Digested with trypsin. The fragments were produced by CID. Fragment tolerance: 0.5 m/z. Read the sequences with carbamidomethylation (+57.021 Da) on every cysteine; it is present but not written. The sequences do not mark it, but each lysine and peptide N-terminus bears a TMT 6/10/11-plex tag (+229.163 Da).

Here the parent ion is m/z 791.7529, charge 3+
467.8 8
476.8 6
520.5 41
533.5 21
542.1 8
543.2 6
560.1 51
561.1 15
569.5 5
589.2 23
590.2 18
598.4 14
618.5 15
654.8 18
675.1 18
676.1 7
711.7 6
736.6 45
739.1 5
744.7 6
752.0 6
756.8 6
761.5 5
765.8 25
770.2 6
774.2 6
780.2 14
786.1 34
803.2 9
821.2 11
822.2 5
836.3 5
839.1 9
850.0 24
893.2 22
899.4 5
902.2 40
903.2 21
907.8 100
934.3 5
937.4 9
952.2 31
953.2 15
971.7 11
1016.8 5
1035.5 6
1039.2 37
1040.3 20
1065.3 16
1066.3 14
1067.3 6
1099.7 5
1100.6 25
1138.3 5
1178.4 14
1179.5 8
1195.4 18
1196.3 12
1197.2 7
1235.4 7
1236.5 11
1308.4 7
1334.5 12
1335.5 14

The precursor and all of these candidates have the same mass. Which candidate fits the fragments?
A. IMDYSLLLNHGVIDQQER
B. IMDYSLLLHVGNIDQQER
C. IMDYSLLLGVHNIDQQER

Answer: C
Matched ions (b and y): 19 for A, 21 for B and 27 for C.

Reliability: 99%
Fragment assignments:
- y4-H2O, 542.1
- y4, 560.1
- y9++, 569.5
- b3 or y10-H2O++, 589.2
- y10++, 598.4
- b9++, 618.5
- y11++, 654.8
- y5, 675.1
- y5 iso1, 676.1
- y12++, 711.7
- b11++, 736.6
- b4, 752.0
- y6-H2O, 770.2
- b5-H2O, 821.2
- b5-H2O iso1, 822.2
- b5, 839.1
- b13++, 850.0
- y15++, 893.2
- y7, 902.2
- y7 iso1, 903.2
- b14++, 907.8
- b6-H2O, 934.3
- b6, 952.2
- b6 iso1, 953.2
- b15++, 971.7
- b16++, 1035.5
- y8, 1039.2
- y8 iso1, 1040.3
- b7, 1065.3
- b7 iso1, 1066.3
- y9, 1138.3
- b8, 1178.4
- b8 iso1, 1179.5
- y10, 1195.4
- y10 iso1, 1196.3
- b9, 1235.4
- y11, 1308.4
- b10, 1334.5